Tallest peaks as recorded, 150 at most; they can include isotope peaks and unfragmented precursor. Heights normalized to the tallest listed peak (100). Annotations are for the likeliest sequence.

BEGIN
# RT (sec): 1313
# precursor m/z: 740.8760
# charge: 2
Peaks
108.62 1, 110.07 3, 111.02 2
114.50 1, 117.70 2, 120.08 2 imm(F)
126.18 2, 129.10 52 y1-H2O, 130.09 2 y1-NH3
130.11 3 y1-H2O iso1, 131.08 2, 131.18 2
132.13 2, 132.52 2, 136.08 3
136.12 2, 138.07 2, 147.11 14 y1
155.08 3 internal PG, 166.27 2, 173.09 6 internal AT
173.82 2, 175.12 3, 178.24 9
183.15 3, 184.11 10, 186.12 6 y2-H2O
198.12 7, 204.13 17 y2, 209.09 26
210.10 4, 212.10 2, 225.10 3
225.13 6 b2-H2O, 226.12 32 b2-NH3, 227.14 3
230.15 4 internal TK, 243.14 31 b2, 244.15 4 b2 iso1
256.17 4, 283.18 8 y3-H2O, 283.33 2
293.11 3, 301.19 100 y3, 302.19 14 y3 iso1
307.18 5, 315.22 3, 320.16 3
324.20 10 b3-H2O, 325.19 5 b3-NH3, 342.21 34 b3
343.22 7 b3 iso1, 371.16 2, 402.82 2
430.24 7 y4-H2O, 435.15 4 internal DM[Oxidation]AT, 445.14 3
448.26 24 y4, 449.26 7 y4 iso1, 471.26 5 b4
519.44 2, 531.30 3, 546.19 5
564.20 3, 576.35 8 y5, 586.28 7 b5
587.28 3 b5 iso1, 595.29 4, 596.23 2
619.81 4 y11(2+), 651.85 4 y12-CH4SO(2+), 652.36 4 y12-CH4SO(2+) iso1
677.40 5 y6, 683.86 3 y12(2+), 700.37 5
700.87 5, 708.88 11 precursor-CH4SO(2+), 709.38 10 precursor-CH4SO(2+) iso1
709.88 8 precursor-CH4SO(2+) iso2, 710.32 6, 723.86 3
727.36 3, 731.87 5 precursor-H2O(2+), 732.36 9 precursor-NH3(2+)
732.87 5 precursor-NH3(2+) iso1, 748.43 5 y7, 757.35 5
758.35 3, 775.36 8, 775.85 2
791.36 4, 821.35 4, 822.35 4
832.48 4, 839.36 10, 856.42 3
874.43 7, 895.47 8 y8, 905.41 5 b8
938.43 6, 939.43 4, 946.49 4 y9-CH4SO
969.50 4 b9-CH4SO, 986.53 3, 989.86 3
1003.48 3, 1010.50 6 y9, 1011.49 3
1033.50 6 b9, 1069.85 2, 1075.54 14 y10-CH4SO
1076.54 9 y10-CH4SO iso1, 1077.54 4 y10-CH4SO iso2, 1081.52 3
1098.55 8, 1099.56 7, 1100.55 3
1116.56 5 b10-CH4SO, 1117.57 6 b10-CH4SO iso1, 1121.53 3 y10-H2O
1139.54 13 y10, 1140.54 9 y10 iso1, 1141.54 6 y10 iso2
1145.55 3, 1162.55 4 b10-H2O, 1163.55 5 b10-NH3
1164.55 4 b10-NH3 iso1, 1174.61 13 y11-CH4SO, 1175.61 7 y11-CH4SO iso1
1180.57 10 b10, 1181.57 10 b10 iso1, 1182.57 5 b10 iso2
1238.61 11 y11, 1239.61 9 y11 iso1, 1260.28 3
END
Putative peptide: NKVEDM[Oxidation]ATKFPGK (99%)
Molecular formula: C64H105N17O21S | Share of listed intensity explained: 71% | Backbone bonds with an ion: 12 of 12 | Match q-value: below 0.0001 | Precursor neutral mass: 1479.737 Da

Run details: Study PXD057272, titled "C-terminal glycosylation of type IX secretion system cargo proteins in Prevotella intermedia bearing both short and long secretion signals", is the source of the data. Sample origin: Prevotella intermedia ATCC 25611 = DSM 20706. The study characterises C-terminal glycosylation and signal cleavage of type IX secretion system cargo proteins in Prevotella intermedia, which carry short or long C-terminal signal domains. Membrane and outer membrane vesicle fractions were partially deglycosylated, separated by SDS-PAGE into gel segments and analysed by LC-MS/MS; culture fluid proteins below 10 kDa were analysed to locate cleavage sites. Sample details: strain: ATCC 25611; medium: brain-heart infusion and tryptic soy broth with hemin, vitamin K and cysteine; time: 24 h growth. Proteins were proteolysed with trypsin. The instrument used was Orbitrap Fusion Lumos.